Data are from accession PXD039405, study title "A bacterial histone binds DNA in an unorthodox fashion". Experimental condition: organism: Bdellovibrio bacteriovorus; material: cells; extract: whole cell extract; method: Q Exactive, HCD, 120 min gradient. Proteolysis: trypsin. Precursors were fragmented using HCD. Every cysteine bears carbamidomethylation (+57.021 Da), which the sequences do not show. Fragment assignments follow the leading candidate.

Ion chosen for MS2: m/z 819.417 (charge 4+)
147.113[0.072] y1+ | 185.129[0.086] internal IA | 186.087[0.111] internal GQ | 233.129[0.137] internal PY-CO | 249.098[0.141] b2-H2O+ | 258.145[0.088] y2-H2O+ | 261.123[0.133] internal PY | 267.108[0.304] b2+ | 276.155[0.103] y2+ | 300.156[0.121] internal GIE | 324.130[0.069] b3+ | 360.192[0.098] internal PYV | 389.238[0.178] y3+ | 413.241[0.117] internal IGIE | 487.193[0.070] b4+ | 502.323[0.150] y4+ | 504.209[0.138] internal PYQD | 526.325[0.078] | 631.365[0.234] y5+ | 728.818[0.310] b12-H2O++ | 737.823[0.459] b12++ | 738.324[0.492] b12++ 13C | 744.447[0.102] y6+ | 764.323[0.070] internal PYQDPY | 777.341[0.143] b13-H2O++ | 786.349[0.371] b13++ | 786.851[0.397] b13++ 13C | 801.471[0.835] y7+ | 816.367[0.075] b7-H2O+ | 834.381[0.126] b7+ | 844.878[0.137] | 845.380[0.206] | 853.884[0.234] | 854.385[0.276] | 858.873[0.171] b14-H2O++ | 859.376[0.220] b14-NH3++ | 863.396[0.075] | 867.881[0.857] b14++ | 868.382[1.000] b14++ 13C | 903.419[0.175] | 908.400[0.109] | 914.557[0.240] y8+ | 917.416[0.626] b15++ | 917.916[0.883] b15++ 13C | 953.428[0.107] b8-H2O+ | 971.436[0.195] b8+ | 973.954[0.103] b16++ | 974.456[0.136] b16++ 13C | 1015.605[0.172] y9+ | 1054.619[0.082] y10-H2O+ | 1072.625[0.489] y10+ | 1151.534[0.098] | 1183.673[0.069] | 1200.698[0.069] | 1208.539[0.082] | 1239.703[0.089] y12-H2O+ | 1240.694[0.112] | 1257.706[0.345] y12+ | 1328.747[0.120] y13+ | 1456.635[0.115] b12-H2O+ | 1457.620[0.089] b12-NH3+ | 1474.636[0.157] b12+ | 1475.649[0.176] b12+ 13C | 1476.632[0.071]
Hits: {"EHGYTFVHPYQDPYVIAGQGTIGIEILEK": "99%"}
Modified residues: none; Share of listed intensity explained: 87%; Backbone bonds with an ion: 21 of 28; Species: Bdellovibrio bacteriovorus; Precursor neutral mass: 3273.639 Da; Stretches of unproven order: E1-H2, T5-V7, P9-D12, G18-Q19